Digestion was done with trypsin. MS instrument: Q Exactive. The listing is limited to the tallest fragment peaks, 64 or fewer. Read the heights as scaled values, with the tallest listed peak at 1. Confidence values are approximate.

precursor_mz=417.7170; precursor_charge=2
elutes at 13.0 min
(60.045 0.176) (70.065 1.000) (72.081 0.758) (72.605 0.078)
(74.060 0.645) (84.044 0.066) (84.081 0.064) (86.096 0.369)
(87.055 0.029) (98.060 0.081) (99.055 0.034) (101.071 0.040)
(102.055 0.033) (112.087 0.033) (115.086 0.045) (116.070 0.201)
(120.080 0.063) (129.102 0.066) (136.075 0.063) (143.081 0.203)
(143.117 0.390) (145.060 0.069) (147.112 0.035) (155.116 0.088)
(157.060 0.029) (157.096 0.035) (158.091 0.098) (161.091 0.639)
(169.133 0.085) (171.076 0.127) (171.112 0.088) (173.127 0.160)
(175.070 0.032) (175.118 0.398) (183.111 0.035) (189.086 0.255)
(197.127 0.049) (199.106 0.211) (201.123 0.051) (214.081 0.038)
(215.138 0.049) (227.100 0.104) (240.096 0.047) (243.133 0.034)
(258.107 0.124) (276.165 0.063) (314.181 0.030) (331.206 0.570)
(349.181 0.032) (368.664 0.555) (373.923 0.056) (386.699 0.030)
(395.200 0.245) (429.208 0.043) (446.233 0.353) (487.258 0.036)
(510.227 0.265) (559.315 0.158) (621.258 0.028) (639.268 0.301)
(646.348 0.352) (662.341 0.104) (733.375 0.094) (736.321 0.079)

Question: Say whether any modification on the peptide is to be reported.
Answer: No, there is none to report.

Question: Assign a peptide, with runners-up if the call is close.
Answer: TSSLDGVR (confidence 99%)

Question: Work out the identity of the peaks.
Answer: y1 +R (175.118); y3 +GV (331.206); y4 +D (446.233); y5 +L (559.315); y6 +S (646.348); y7 +S (733.375); b2 +TS (189.086); y1-NH3 (158.091); y3-NH3 (314.181); y4-NH3 (429.208); b2-H2O (171.076); b3-H2O (258.107); a1 (74.060); a2 (161.091); int GV-CO (129.102); int SS-H2O (157.060); int GV (157.096); int SL-CO (173.127); int SS (175.070); int SL-H2O (183.111); int SL (201.123); immonium S (60.045); immonium V (72.081); immonium L/I (86.096); immonium R-NH3 (112.087)
Another precursor seems to contribute: VPEDGYR (2+), giving b2 (197.127); y3 (395.200); y4 (510.227); y5 (639.268); y6 (736.321)